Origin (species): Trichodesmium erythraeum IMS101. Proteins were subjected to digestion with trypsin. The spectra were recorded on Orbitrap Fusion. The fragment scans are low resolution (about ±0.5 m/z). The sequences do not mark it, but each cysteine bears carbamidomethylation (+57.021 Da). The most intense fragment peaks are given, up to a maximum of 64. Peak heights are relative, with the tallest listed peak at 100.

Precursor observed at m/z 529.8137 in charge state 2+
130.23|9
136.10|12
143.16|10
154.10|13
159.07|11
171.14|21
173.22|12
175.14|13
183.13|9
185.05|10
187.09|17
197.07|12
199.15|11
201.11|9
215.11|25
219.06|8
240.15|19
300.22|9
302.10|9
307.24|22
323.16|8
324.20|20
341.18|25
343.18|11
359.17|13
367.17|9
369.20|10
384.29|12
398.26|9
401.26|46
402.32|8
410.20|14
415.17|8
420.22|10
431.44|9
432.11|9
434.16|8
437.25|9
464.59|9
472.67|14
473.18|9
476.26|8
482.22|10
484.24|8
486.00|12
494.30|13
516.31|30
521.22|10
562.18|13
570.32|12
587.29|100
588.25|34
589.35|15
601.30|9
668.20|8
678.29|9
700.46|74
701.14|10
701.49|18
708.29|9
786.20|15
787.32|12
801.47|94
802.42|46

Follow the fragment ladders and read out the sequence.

With m/z 529.8137 and charge 2+, the precursor has a neutral mass of 1057.613 Da.

y series | from C-terminus | start H2O + H+ (19.018):
y1 175.14: +156.12 = R
y3 401.26: +226.12 = possibly E + P, or L/I + L/I (order not shown)
y4 516.31: +115.05 = D
y5 587.29: +70.98 = A
y6 700.46: +113.17 = L/I
y7 801.47: +101.01 = T
MH+ minus the last y ion: 257.15 = possibly A + W, or C(+57.02) + P, or E + K/Q, or R + T (order not shown)

That gives <257.15>TLAD<226.12>R; these steps do not settle the rest. Read L as L or I.

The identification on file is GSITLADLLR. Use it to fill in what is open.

GSI accounts for the 257.15 gap (calc. 257.138).
LL accounts for the 226.12 gap (calc. 226.168).
Whole peptide: calculated 1057.613 Da, measured 1057.613.

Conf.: secure
Peak assignments:
175.14 → y1
240.15 → b3-H2O
341.18 → b4-H2O
359.17 → b4
384.29 → y3-NH3
401.26 → y3
402.32 → y3 iso1
516.31 → y4
570.32 → y5-NH3
587.29 → y5
588.25 → y5 iso1
700.46 → y6
801.47 → y7
802.42 → y7 iso1